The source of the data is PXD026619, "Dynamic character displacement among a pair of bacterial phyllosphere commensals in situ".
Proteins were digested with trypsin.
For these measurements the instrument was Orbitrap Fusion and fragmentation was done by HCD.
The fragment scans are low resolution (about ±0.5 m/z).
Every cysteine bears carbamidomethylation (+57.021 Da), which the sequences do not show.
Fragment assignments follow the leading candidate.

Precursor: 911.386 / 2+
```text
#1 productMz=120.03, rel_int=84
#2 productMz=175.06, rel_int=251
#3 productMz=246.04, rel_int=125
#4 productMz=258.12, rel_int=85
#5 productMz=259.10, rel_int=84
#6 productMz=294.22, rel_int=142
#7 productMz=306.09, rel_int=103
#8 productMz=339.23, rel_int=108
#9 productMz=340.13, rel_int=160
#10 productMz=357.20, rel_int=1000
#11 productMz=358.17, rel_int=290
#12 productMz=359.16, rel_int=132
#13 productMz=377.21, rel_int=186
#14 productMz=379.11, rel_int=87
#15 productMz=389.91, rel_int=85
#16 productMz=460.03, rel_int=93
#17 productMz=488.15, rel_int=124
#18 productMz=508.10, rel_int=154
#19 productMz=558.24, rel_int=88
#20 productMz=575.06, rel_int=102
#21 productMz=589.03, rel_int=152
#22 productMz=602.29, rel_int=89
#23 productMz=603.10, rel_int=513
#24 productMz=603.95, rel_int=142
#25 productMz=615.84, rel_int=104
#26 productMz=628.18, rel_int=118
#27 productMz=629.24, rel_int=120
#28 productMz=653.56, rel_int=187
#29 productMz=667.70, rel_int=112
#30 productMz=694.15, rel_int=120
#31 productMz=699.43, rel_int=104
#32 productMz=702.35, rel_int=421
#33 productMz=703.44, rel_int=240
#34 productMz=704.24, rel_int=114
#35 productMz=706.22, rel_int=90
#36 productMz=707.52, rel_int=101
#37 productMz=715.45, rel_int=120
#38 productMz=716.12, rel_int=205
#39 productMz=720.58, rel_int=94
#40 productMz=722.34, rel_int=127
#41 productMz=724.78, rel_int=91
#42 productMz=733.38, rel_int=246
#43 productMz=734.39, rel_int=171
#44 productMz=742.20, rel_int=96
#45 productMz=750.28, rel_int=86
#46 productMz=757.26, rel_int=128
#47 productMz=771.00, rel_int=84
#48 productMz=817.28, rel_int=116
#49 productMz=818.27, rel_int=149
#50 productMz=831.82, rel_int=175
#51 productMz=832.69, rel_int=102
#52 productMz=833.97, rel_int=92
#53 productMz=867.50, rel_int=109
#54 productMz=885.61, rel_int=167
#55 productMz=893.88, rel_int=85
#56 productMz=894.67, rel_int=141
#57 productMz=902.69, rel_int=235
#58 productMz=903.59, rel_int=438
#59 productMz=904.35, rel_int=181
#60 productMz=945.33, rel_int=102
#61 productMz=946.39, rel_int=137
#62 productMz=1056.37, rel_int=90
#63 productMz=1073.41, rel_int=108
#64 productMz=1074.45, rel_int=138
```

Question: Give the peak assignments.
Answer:
120.03 → immonium F
175.06 → y1
258.12 → b2
306.09 → y2
339.23 → b3-H2O
357.20 → b3
358.17 → b3+i
377.21 → y3
488.15 → b4
508.10 → y4
602.29 → b5
702.35 → y6
703.44 → y6+i
733.38 → y12^2
817.28 → y7
945.33 → y8
1073.41 → y9

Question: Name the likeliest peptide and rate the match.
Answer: CPVMNFQQDGHMAMR
Certainty: confident
Other contenders: n/a

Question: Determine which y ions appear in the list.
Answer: y1, y2, y3, y4, y6, y7, y8, y9 and y12.

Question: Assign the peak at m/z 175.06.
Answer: m/z 175.06 represents y1, namely the last residue (R), charge 1+.

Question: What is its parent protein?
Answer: Catalase (NS258_05565, A0A147IJX5, Sphingomonas sanguinis), residues 412 to 426; the same sequence is also encoded elsewhere (other genes: 2).